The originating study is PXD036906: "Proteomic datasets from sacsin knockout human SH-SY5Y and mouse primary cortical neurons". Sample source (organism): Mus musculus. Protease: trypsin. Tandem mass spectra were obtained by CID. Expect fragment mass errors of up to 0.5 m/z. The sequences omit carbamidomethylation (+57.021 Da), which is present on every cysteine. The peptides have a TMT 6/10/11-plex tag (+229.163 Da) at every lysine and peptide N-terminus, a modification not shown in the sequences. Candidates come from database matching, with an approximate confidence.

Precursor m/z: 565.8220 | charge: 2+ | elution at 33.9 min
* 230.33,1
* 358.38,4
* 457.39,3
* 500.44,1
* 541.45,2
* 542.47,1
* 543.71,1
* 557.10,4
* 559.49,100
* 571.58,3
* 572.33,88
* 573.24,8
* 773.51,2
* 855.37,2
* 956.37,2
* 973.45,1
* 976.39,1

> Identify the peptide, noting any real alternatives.
QVDPSVTR
Chance of being right: 0.99

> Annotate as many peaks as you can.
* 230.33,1 n/a
* 358.38,4 n/a
* 457.39,3 b2
* 500.44,1 n/a
* 541.45,2 y5-18
* 542.47,1 n/a
* 543.71,1 n/a
* 557.10,4 precursor-18^2
* 559.49,100 y5
* 571.58,3 n/a
* 572.33,88 b3
* 573.24,8 b3 iso1
* 773.51,2 y7
* 855.37,2 n/a
* 956.37,2 n/a
* 973.45,1 n/a
* 976.39,1 n/a